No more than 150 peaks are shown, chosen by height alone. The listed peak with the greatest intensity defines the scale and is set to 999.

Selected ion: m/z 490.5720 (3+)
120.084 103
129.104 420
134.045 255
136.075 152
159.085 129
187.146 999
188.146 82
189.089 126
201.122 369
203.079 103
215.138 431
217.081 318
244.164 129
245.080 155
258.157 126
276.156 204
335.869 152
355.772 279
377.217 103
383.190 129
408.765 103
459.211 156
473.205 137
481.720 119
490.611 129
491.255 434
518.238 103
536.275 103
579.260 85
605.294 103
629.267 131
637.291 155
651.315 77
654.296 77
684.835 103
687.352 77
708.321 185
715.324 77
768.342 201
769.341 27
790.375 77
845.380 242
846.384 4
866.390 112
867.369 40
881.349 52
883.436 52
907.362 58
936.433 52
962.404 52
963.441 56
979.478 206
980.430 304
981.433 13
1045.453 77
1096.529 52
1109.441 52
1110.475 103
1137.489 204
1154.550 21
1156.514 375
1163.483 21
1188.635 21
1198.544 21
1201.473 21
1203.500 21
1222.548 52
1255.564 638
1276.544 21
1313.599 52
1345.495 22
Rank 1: TLVSSHHGYPDEK
Match confidence: 0.99
Mass error: -0.3 ppm | Bonds covered: 6 of 12 | Measured neutral mass: 1468.694 Da
Assigned peaks:
a2: 187.146
y11: 1255.564
b2: 215.138
y1-H2O: 129.104
y10: 1156.514
y7: 845.380
y2: 276.156
y6: 708.321
imm(Y): 136.075
y12++: 684.835
y7 isotope: 846.384

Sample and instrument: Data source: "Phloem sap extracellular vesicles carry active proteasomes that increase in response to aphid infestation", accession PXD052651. Sample: Cucumis melo var. momordica. The protease here was trypsin. Instrument for these spectra: TripleTOF 5600.